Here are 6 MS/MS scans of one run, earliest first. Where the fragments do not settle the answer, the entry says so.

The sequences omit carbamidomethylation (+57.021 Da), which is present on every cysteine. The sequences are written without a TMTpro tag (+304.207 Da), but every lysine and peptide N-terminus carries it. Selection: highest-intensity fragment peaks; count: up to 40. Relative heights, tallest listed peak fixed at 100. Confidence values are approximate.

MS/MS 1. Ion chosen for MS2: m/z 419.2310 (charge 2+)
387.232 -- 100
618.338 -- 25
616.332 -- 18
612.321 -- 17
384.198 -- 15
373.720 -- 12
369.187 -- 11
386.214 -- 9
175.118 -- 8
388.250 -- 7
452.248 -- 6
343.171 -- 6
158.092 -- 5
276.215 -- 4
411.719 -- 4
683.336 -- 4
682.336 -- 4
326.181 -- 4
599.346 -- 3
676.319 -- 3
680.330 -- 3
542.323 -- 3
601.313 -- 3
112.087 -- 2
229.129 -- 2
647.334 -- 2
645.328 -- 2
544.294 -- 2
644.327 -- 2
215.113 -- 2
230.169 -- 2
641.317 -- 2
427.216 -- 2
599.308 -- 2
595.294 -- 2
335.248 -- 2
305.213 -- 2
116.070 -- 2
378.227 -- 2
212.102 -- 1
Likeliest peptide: unidentified

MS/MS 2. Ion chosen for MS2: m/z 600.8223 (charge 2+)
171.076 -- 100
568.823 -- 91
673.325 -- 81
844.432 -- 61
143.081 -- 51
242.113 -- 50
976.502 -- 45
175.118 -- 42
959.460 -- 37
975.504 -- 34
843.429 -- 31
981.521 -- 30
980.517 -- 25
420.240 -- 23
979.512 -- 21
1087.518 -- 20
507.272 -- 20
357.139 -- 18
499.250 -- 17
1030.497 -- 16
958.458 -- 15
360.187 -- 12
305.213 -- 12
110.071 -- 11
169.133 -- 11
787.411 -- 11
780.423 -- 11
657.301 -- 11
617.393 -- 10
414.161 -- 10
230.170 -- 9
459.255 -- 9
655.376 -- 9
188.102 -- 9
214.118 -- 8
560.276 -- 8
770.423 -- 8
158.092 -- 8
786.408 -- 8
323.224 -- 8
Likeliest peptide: not identified

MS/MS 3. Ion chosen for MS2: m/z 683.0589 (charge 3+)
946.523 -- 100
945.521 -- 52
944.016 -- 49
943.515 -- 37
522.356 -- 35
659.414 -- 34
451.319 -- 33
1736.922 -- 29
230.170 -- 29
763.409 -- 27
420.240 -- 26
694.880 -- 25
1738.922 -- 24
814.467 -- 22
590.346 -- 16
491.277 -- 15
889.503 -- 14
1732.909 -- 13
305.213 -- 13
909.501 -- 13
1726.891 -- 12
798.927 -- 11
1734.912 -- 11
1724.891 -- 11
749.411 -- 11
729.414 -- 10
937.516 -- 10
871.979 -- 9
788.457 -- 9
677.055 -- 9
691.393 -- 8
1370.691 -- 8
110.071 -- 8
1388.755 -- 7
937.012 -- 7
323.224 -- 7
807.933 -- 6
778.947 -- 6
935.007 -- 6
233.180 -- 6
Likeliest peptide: LLEQGTLAEEHAK
P(correct): 65%
Annotation: [(110.071, "H immonium"), (305.213, "whole tag"), (451.319, "y1"), (522.356, "y2"), (659.414, "y3"), (677.055, "p-18^3"), (763.409, "b11^2"), (788.457, "y4"), (798.927, "b12^2"), (1388.755, "b10")]

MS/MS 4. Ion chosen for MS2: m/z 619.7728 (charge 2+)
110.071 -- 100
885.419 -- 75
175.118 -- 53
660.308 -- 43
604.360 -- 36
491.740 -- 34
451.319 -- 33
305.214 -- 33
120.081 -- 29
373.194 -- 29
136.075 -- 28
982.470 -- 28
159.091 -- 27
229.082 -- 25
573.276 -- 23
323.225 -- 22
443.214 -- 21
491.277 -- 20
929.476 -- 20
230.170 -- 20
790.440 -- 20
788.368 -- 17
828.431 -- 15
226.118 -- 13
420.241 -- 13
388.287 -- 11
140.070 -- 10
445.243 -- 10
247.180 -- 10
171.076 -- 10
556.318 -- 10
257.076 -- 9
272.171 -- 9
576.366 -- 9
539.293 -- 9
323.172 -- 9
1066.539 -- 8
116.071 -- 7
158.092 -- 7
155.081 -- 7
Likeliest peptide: unassigned

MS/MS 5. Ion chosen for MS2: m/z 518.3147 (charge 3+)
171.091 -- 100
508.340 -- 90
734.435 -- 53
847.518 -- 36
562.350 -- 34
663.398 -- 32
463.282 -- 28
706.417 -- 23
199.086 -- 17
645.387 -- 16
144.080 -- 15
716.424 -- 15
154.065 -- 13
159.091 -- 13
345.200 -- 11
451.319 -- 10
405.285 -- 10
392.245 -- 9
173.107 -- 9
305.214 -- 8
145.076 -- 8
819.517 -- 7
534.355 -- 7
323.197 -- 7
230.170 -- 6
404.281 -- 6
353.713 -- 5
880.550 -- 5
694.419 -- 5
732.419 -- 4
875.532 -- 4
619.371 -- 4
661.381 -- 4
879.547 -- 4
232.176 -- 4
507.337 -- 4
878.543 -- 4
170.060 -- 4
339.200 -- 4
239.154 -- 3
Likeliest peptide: no peptide assigned

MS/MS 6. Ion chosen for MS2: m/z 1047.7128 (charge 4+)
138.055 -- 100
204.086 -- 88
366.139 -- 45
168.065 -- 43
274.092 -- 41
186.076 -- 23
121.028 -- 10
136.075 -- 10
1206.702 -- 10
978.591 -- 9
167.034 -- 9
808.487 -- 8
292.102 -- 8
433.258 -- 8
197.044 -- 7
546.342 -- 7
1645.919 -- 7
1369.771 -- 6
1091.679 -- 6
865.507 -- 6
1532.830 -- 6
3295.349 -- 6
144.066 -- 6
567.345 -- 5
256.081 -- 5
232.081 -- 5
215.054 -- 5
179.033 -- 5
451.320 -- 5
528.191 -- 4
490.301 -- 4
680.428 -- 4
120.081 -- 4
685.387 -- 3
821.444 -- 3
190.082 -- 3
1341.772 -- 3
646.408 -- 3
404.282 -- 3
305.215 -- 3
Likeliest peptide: no reliable match

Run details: The biological material was derived from Homo sapiens. Protease: trypsin. Data were collected with HCD fragmentation on Orbitrap Exploris 480.